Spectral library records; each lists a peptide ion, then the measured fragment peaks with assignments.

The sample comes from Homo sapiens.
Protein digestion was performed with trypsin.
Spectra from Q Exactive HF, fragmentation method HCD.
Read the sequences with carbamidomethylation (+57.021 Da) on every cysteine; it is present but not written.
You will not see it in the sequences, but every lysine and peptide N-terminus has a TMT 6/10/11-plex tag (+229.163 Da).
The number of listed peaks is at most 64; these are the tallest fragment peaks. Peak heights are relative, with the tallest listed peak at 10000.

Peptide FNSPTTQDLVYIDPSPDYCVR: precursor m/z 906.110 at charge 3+
- 110.072 | 1920
- 120.081 | 1518 "Imm-F"
- 136.076 | 5910 "Imm-Y"
- 157.097 | 868 "int. SP-CO"
- 158.092 | 926 "y1-NH3"
- 159.092 | 1620
- 169.097 | 844
- 175.119 | 3699 "y1"
- 185.092 | 1515 "int. SP"
- 201.123 | 923 "int. DL-CO"
- 212.103 | 1002 "int. TQ-H2O"
- 213.087 | 2682 "int. DP"
- 229.118 | 802 "int. DL"
- 230.114 | 822 "int. TQ"
- 230.170 | 4930 "cleaved tag"
- 230.177 | 2207
- 240.098 | 3739
- 244.093 | 2301 "int. QD"
- 249.160 | 1269
- 258.109 | 1756
- 328.114 | 1125
- 330.233 | 720
- 345.140 | 1952 "int. TQD"
- 357.177 | 852 "int. QDL"
- 358.229 | 1554
- 376.151 | 763 "int. PDY"
- 376.275 | 2032
- 377.239 | 847 "b1"
- 384.297 | 1347
- 416.192 | 717
- 421.224 | 982
- 430.230 | 1477
- 444.188 | 2077
- 463.308 | 2651
- 491.282 | 1682 "b2"
- 531.365 | 763
- 534.254 | 979
- 542.767 | 1432
- 543.240 | 839 "int. PTTQD"
- 550.320 | 1035 "a3"
- 551.773 | 1122
- 578.314 | 4990 "b3"
- 597.281 | 5452 "y4"
- 623.838 | 1020
- 673.372 | 897
- 691.419 | 1068
- 712.308 | 761 "y5"
- 748.420 | 925 "a5"
- 758.404 | 975 "b5-H2O"
- 776.415 | 3749 "b5"
- 787.428 | 1273
- 809.361 | 1818 "y6"
- 819.476 | 926
- 874.448 | 1347
- 877.462 | 2219 "b6"
- 896.391 | 877 "y7"
- 953.446 | 737
- 993.446 | 10000 "y8"
- 1060.619 | 784
- 1108.473 | 713 "y9"
- 1120.548 | 6977 "b8"
- 1233.630 | 969 "b9"
- 1453.722 | 906
- 1653.827 | 690
Chance of being right: 0.99

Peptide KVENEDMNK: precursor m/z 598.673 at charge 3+
- 173.150 | 705
- 175.156 | 428
- 176.160 | 779
- 186.153 | 764
- 188.160 | 793
- 208.668 | 1267
- 218.150 | 319
- 221.160 | 342
- 222.157 | 405
- 229.167 | 446
- 230.170 | 10000 "cleaved tag"
- 247.197 | 896
- 280.220 | 2196
- 294.218 | 2220 "b1(2+)"
- 313.243 | 469
- 329.754 | 1415
- 343.752 | 669 "b2(2+)"
- 376.276 | 2152 "y1"
- 394.276 | 1348
- 408.273 | 1646 "b3(2+)"
- 429.302 | 456
- 432.312 | 448
- 433.309 | 519
- 451.297 | 917
- 465.295 | 1083 "b4(2+)"
- 473.292 | 772 "y2-NH3"
- 490.318 | 2377 "y2"
- 515.818 | 1514
- 529.816 | 514 "b5(2+)"
- 551.337 | 529
- 559.433 | 410 "a1"
- 586.828 | 382
- 587.329 | 4821 "b6(2+)"
- 587.428 | 1483 "b1"
- 592.669 | 340 "precursor-H2O(3+)"
- 592.998 | 460 "precursor-NH3(3+)"
- 621.359 | 3187 "y3"
- 652.849 | 400 "b7(2+)"
- 658.413 | 348
- 709.869 | 366 "b8(2+)"
- 710.364 | 612 "b8(2+) M+1"
- 718.876 | 370
- 736.385 | 1448 "y4"
- 782.922 | 521
- 811.935 | 323
- 815.539 | 321 "b3"
- 818.442 | 1054
- 818.943 | 2018
- 865.429 | 477 "y5"
- 901.499 | 327
- 979.471 | 961 "y6"
- 1015.525 | 347
- 1016.524 | 781
- 1018.535 | 488
- 1019.533 | 677
- 1108.514 | 676 "y7"
- 1173.651 | 1426 "b6"
- 1207.583 | 583 "y8"
- 1460.729 | 355
- 1467.742 | 435
- 1477.751 | 443
- 1479.749 | 753
- 1483.768 | 534
- 1485.768 | 560
Chance of being right: 0.99

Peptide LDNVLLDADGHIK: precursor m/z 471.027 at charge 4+
- 110.072 | 705 "Imm-H"
- 120.081 | 177
- 124.087 | 10000
- 136.087 | 184
- 164.082 | 133
- 167.093 | 144
- 173.150 | 163
- 175.119 | 179
- 178.134 | 221
- 181.108 | 490
- 183.113 | 131
- 183.149 | 279
- 195.088 | 386
- 199.181 | 138
- 209.103 | 358
- 211.144 | 194
- 223.155 | 138
- 229.118 | 175
- 230.170 | 1826 "cleaved tag"
- 230.177 | 594
- 235.119 | 450
- 263.114 | 240
- 281.124 | 432
- 310.115 | 160 "int. DGH"
- 313.713 | 491 "y3(2+)"
- 315.260 | 151 "a1"
- 338.145 | 162
- 340.187 | 132
- 342.223 | 206 "y4(2+)"
- 343.253 | 394 "b1"
- 365.237 | 487
- 376.276 | 1760 "y1"
- 384.296 | 234
- 393.235 | 2159
- 399.737 | 134 "y5(2+)"
- 419.245 | 191
- 420.253 | 288
- 428.251 | 213
- 435.256 | 155 "y6(2+)"
- 442.248 | 758
- 456.761 | 149
- 458.281 | 1497 "b2"
- 468.184 | 191
- 489.360 | 1561 "y2"
- 490.287 | 628
- 491.262 | 225
- 492.769 | 243 "y7(2+)"
- 496.179 | 134
- 544.330 | 437 "a3"
- 549.311 | 192 "y8(2+)"
- 569.351 | 246
- 572.324 | 2461 "b3"
- 575.377 | 608
- 581.268 | 189
- 581.376 | 181
- 602.389 | 159
- 603.372 | 1359
- 609.263 | 169
- 626.418 | 162 "y3"
- 643.397 | 807 "a4"
- 671.392 | 801 "b4"
- 683.441 | 240 "y4"
- 704.419 | 1235
- 732.415 | 4084
Chance of being right: 0.99